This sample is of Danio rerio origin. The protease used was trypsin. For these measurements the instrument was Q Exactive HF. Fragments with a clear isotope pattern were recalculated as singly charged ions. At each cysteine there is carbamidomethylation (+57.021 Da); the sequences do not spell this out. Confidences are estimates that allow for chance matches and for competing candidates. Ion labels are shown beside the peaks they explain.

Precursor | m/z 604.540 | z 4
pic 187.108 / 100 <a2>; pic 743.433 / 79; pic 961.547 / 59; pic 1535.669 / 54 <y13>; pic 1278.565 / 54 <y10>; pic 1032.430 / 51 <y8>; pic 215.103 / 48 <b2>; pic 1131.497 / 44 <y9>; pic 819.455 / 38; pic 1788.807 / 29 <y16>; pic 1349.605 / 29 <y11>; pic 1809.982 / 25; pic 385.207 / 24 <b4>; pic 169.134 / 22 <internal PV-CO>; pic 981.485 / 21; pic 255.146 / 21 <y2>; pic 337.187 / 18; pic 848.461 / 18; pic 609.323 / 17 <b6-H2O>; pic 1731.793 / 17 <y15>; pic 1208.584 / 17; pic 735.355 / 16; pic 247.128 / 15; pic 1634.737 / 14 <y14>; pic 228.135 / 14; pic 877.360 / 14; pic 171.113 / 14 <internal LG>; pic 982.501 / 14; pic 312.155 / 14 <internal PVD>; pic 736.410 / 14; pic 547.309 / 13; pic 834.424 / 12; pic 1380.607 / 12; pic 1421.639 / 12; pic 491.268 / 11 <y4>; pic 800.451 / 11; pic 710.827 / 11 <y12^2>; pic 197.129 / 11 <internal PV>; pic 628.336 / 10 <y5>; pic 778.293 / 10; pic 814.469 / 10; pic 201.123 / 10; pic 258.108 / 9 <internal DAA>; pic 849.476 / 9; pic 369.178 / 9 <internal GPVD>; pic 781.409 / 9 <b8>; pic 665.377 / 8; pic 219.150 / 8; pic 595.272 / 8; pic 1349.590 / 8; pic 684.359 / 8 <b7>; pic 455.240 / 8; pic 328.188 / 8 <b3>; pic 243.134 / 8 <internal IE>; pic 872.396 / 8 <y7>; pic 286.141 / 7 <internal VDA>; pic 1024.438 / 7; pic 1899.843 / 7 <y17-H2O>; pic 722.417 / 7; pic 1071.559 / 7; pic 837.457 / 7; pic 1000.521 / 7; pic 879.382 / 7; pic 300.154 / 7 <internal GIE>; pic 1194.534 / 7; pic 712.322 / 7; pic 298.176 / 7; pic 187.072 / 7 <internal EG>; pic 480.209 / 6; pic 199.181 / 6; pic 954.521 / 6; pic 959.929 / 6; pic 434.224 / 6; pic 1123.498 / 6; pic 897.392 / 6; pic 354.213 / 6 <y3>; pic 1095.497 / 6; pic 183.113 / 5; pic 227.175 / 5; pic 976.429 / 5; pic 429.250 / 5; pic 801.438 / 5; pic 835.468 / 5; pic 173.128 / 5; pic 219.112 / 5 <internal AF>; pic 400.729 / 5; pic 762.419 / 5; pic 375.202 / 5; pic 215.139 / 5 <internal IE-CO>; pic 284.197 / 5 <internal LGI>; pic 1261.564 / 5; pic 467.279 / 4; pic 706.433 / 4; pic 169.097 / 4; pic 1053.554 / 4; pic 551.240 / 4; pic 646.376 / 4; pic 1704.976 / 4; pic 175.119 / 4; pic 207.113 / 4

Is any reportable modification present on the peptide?
The answer is no.

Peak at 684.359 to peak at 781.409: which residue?
With a residue mass of 97.053, proline (P) matches the gap of 97.050.

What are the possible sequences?
DVLGIEGPVDAAFVCEDHHVVH (99%)

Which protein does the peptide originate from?
Hemopexin (hpx, Q6PHG2), residues 347 to 368.

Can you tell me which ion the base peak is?
The identity of the m/z 187.108 peak is a2: the first 2 residues (DV), charge 1+, minus CO.

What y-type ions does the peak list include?
y2, y3, y4, y5, y7, y8, y9, y10, y11, y12, y13, y14, y15 and y16.